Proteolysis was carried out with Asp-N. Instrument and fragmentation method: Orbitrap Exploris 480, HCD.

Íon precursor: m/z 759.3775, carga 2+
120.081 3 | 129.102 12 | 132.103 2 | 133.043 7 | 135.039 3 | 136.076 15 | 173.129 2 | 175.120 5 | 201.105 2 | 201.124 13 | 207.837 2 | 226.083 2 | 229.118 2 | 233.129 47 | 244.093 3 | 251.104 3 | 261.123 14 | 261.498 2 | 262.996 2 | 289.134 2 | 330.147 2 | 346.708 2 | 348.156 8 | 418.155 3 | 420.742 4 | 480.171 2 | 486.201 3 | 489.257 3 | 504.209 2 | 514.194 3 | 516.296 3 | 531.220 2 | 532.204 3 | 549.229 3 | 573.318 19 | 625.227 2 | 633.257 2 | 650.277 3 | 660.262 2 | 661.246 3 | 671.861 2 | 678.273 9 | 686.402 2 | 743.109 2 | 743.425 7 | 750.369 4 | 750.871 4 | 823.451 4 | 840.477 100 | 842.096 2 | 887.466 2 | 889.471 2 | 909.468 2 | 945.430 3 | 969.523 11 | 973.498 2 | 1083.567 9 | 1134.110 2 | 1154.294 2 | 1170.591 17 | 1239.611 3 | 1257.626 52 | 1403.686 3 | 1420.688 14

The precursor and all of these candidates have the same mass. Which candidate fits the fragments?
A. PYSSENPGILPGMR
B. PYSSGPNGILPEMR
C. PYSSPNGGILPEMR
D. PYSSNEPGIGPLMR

Answer: D
In terms of matched b and y ions, the counts are 14 for A, 7 for B, 7 for C and 17 for D.

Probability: 0.99
Fragment assignments: 136.076: immonium Y | 175.120: y(1) | 226.083: int(NE-H2O) | 233.129: a(2) | 244.093: int(NE) | 251.104: int(YS) | 261.123: b(2) | 289.134: y(2)-NH3 | 330.147: b(3)-H2O | 348.156: b(3) | 418.155: int(SSNE) | 420.742: y(8)^2 | 516.296: y(4) | 531.220: b(5)-H2O | 532.204: b(5)-NH3 | 549.229: b(5) | 573.318: y(5) | 650.277: a(6) | 660.262: b(6)-H2O | 661.246: b(6)-NH3 | 678.273: b(6) | 686.402: y(6) | 743.425: y(7) | 750.369: prec-H2O^2 | 750.871: prec-H2O^2 M+1 | 823.451: y(8)-NH3 | 840.477: y(8) | 945.430: b(9) | 969.523: y(9) | 1083.567: y(10) | 1170.591: y(11) | 1239.611: y(12)-H2O | 1257.626: y(12) | 1420.688: y(13)